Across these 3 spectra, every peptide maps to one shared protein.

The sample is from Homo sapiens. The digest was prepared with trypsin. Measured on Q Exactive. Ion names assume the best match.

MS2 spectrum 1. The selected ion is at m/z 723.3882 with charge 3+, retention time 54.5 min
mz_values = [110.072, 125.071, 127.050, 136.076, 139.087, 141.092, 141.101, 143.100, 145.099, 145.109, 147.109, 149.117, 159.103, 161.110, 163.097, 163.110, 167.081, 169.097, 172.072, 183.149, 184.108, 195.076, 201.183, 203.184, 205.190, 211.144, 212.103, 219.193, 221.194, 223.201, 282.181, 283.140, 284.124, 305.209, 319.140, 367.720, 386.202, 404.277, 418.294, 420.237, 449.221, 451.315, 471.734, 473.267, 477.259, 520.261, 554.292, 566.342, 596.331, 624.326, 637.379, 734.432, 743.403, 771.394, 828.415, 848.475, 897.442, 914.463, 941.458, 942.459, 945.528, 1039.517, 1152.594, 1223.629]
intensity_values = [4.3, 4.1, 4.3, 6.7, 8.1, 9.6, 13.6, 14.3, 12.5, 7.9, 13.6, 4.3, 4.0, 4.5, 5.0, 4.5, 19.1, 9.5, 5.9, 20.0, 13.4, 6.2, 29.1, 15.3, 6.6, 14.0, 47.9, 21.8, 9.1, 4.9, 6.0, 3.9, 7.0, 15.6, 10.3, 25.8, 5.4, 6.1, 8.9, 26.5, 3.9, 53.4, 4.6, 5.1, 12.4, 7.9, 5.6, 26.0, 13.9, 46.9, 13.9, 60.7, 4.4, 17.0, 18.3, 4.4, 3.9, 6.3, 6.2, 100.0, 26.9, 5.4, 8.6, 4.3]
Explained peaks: 141.101 internal AP-CO, 169.097 internal AP, 172.072 internal GN, 183.149 internal PL-CO, 184.108 internal NP-CO, 211.144 internal PL, 212.103 internal NP, 282.181 internal PLA, 283.140 internal APN, 284.124 internal PAD, 305.209 intact tag, 319.140 internal FGN, 367.720 y_4^2, 420.237 b_1, 451.315 y_1, 473.267 y_6^2, 477.259 b_2, 566.342 y_2, 596.331 a_3, 624.326 b_3, 637.379 y_3, 734.432 y_4, 743.403 a_4, 771.394 b_4, 828.415 b_5, 848.475 y_5, 914.463 a_6, 942.459 b_6, 945.528 y_6, 1039.517 b_7, 1152.594 b_8, 1223.629 b_9
Sequence: [+304.2054]-DGFFGNPLAPNPADK[+304.2054]
Estimated probability: 99%

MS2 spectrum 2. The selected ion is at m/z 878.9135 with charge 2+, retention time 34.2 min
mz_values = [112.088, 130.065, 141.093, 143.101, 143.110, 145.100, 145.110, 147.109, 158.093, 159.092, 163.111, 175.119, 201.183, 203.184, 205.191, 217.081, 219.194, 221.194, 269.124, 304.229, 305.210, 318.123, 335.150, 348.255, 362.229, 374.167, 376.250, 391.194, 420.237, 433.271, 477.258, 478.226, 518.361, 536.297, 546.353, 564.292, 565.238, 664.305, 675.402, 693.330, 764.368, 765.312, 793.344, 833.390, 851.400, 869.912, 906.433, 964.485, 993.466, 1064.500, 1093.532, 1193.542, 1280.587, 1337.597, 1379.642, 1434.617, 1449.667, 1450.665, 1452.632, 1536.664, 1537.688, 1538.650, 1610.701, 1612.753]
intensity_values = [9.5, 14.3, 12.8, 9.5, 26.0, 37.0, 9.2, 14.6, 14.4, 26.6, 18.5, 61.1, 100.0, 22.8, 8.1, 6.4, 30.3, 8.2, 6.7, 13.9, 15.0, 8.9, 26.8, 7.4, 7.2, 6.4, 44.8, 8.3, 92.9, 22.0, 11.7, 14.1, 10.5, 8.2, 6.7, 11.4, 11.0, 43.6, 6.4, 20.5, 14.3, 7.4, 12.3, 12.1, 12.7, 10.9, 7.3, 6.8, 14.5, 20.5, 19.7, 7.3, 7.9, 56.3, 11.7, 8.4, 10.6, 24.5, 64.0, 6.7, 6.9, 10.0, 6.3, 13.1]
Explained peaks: 112.088 immonium R-NH3, 158.093 y_1-NH3, 159.092 immonium W, 175.119 y_1, 217.081 internal SE, 305.210 intact tag, 374.167 y_3-NH3, 391.194 y_3, 420.237 b_1, 477.258 b_2, 478.226 y_4, 536.297 a_3, 564.292 b_3, 664.305 y_5, 693.330 b_4, 764.368 b_5, 793.344 y_6, 833.390 b_6-H2O, 851.400 b_6, 869.912 parent-H2O^2, 906.433 y_7, 964.485 b_7, 993.466 y_8, 1064.500 y_9, 1093.532 b_8, 1193.542 y_10, 1280.587 y_11, 1337.597 y_12
Sequence: [+304.2054]-DGSEASLEWSSER
Estimated probability: 99%

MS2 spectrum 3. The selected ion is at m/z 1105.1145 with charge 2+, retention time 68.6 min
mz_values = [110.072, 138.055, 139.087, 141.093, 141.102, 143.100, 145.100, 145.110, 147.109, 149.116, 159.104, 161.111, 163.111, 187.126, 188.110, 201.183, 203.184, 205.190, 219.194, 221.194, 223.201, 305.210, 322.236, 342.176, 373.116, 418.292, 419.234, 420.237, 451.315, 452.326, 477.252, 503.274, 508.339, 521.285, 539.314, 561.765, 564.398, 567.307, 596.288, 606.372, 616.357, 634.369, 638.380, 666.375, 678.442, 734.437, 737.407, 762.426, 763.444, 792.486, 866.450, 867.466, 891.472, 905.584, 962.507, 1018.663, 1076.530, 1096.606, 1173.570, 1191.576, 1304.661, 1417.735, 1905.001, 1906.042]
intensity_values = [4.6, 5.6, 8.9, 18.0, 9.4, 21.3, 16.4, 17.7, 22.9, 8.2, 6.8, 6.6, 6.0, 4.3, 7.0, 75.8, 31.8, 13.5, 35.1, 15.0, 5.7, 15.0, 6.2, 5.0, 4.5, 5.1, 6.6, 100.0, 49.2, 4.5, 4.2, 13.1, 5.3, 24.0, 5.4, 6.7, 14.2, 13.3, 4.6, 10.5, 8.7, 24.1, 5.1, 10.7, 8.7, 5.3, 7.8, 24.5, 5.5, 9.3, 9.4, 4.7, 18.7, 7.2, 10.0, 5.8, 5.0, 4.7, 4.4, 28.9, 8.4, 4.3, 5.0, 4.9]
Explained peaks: 305.210 intact tag, 342.176 internal LNN, 420.237 b_1, 451.315 y_1, 503.274 b_2-H2O, 521.285 b_2, 564.398 y_2, 606.372 a_3, 616.357 b_3-H2O, 634.369 b_3, 678.442 y_3, 734.437 a_4, 762.426 b_4, 792.486 y_4, 891.472 b_5, 962.507 b_6, 1018.663 y_6, 1096.606 parent-NH3^2, 1173.570 b_8-H2O, 1191.576 b_8, 1304.661 b_9, 1417.735 b_10
Sequence: [+304.2054]-DTLQEANDILNNLK[+304.2054]
Estimated probability: 99%

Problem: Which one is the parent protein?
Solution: Laminin subunit gamma-1 (LAMC1, P11047).